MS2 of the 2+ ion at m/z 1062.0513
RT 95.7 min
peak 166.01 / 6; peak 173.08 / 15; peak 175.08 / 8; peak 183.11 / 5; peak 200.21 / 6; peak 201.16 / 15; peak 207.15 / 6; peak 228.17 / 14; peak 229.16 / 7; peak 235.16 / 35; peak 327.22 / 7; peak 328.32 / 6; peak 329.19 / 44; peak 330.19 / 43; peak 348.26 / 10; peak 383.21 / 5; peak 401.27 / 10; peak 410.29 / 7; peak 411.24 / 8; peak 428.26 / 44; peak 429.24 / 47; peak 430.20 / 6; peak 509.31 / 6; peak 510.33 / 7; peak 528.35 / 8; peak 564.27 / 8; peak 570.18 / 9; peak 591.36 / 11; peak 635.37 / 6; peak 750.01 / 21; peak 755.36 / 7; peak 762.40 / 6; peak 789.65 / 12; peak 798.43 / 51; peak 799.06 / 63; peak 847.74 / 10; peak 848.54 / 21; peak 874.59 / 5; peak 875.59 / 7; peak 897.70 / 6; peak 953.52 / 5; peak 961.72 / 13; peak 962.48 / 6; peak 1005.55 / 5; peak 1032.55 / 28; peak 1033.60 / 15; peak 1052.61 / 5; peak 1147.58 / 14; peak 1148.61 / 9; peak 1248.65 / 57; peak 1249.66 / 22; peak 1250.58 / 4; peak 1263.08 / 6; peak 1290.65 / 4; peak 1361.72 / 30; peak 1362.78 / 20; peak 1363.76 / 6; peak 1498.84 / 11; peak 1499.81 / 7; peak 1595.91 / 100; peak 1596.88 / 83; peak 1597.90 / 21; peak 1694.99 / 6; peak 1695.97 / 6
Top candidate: TVQ[+0.9840]VVPHITDAIQEWVMR
Est. probability: 0.95
Molecular formula: C95H151N25O28S
Precursor mass error: -0.0 ppm
Explained intensity: 61%
Source protein: CTP synthase 1 (CTPS1, P17812)
Location: 110-127
Taxon: Homo sapiens
Fragment assignments:
- 175.08: y1
- 591.36: y4
- 848.54: y6
- 1032.55: y8
- 1147.58: y9
- 1248.65: y10
- 1361.72: y11
- 1498.84: y12
- 750.01: y12^2+
- 1595.91: y13
- 798.43: y13^2+
- 1694.99: y14
- 897.70: y15^2+
- 201.16: b2
- 429.24: b4
- 528.35: b5
- 762.40: b7
- 875.59: b8
- 789.65: y13-18^2+
- 183.11: b2-18
- 411.24: b4-18
- 510.33: b5-18
- 173.08: a2
- 401.27: a4
- 430.20: b4 isotope
- 1033.60: y8 isotope
- 1148.61: y9 isotope
- 1249.66: y10 isotope
- 1362.78: y11 isotope
- 1499.81: y12 isotope
- 1596.88: y13 isotope
- 1695.97: y14 isotope

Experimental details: Derived from Homo sapiens. Experimental condition: strain: HEK293T; material: cells; extract: GFP-Trap immunoprecipitate, on-bead tryptic digest. Enzymatic digestion was performed using trypsin. Setup: Orbitrap Fusion, HCD. Low-resolution MS/MS; allow 0.5 m/z on fragment masses.